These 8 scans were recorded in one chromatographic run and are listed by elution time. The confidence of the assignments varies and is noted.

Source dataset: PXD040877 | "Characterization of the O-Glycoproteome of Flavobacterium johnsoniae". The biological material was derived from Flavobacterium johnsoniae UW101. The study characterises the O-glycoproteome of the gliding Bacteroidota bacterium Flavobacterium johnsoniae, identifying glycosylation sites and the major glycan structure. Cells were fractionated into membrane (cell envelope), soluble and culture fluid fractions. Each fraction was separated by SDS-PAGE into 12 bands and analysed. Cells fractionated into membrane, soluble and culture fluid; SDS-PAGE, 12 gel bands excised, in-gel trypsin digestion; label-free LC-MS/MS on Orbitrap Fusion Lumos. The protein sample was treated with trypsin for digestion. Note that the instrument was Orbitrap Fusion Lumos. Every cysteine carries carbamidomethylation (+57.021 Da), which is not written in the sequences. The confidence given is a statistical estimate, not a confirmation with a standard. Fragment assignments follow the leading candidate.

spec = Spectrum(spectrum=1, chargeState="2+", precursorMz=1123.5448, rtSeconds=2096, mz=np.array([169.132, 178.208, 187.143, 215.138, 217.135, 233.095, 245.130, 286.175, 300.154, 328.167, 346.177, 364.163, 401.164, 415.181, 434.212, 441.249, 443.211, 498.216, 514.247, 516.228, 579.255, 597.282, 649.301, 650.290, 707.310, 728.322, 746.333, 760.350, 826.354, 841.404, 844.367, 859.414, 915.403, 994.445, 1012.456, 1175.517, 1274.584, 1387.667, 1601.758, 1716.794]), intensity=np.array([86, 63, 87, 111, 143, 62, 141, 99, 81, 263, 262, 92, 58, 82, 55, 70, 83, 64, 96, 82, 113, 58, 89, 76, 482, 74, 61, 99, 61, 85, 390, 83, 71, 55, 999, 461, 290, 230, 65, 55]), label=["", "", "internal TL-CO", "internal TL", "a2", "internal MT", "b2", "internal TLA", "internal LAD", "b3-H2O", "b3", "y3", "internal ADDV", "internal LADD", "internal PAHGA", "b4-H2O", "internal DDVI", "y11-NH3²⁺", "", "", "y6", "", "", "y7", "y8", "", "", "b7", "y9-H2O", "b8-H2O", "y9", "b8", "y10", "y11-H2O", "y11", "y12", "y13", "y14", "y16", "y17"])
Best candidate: IMTLADDVIVYPAHGAGSACGK
Confidence in the match: very strong
Could also be: none in contention

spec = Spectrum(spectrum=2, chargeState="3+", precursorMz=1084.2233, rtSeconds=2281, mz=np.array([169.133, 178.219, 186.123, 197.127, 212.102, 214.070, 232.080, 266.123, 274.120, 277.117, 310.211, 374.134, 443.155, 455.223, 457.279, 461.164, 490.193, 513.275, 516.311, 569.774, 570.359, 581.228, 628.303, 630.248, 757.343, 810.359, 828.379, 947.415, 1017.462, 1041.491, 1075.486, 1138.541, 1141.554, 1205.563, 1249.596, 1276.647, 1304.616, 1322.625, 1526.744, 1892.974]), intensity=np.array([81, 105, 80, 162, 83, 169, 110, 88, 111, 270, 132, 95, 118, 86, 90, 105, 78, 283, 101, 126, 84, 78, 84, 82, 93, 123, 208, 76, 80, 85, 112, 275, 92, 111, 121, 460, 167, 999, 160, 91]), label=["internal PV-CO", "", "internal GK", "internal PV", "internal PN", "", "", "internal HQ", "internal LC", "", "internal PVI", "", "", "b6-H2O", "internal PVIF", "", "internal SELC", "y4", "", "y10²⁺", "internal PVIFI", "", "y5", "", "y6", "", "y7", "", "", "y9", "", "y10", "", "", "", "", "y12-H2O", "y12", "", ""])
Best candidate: AGASSVSELCIVGKPVIFIPSPNVAEDHQTK
Confidence in the match: weak
Could also be: none in contention

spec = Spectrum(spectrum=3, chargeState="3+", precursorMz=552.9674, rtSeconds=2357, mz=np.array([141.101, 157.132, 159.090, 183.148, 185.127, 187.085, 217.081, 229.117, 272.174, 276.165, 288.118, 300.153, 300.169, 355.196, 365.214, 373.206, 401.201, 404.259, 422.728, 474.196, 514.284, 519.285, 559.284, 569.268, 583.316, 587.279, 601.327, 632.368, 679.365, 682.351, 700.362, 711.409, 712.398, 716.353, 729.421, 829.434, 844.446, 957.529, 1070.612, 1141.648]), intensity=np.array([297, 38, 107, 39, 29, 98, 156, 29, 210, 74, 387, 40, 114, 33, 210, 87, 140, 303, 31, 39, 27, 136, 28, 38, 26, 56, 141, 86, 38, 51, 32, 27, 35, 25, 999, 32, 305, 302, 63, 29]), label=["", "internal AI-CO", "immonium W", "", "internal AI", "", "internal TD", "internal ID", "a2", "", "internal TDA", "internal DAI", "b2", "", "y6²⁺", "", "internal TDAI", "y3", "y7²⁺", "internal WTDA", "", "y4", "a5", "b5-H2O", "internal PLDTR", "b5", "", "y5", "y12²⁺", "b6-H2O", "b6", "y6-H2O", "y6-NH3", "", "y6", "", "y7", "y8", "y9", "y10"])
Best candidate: LWTDAIIDPLDTRK
Confidence in the match: very strong
Could also be: none in contention

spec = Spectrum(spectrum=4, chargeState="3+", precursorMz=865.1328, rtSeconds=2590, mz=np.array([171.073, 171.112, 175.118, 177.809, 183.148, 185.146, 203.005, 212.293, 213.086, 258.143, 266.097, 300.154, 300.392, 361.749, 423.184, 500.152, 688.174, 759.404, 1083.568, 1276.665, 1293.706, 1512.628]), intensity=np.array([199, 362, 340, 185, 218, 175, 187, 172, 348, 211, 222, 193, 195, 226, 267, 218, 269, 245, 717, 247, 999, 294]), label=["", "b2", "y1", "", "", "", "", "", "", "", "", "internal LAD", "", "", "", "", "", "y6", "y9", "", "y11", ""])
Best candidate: GLADLASGVQLM[+15.9949]KPIPNLDELLNR
Confidence in the match: weak
Could also be: none in contention

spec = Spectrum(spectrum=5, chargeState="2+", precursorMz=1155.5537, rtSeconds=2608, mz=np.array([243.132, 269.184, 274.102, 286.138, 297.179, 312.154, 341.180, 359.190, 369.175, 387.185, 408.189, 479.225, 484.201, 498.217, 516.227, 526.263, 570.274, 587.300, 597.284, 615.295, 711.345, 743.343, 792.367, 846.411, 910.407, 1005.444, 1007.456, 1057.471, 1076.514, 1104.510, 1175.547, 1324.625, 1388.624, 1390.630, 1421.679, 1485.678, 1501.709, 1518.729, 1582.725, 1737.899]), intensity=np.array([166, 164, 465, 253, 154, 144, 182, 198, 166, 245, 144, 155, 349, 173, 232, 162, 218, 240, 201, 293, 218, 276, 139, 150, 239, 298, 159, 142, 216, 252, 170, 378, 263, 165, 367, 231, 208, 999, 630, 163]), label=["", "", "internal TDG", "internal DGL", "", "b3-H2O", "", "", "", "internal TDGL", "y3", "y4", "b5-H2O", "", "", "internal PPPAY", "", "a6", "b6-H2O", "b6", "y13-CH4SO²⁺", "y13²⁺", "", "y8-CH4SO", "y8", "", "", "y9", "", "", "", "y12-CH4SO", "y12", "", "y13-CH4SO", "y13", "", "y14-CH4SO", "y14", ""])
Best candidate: EVTDGLLPPPAYFSMNVAM[+15.9949]NK
Confidence in the match: strong
Could also be: none in contention

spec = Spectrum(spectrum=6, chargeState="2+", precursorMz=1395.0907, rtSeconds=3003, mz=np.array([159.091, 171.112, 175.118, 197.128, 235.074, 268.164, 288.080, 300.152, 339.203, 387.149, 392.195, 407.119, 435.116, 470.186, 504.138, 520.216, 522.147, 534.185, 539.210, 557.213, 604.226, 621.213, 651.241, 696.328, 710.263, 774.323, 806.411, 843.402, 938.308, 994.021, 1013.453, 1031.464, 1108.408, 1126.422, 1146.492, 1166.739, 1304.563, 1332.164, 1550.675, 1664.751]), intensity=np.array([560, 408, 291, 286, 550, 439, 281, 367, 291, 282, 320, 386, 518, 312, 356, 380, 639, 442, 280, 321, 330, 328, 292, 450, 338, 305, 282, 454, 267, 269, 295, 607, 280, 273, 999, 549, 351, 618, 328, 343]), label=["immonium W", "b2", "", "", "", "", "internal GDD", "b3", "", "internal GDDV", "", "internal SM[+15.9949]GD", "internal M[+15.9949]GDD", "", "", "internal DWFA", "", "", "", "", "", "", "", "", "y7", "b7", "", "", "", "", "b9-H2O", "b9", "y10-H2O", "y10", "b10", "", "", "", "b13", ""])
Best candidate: AVELDMDKEDWFAIWTESM[+15.9949]GDDVA
Confidence in the match: strong
Could also be: none in contention

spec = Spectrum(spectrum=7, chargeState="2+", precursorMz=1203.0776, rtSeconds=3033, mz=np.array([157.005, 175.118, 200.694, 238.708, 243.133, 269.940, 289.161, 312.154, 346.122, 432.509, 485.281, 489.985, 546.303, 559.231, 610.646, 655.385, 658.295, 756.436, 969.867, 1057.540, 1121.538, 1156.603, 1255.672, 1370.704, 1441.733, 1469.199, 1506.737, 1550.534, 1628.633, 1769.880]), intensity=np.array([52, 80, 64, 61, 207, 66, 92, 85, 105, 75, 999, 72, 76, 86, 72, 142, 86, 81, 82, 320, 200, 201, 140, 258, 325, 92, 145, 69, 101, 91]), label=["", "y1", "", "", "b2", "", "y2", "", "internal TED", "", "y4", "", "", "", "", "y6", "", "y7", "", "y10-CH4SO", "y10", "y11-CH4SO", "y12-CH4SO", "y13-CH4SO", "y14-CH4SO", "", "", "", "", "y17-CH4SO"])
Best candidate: IEVTEDNVADVVSM[+15.9949]MTGIPVNR
Confidence in the match: weak
Could also be: IEVTEDNVADVVSMM[+15.9949]TGIPVNR - very weak

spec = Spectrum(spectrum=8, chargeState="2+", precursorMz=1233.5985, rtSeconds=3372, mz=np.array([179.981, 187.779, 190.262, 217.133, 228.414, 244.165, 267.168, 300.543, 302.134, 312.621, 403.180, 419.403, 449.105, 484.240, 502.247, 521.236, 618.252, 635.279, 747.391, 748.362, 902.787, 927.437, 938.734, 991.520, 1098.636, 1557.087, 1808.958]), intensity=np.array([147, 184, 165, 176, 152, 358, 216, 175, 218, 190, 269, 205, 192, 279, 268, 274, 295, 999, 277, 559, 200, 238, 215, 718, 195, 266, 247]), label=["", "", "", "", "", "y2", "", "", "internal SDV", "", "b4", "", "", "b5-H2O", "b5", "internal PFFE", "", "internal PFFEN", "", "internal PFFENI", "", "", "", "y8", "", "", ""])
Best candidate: SISDVLDMTVDEAVPFFENIPK
Confidence in the match: weak
Could also be: none in contention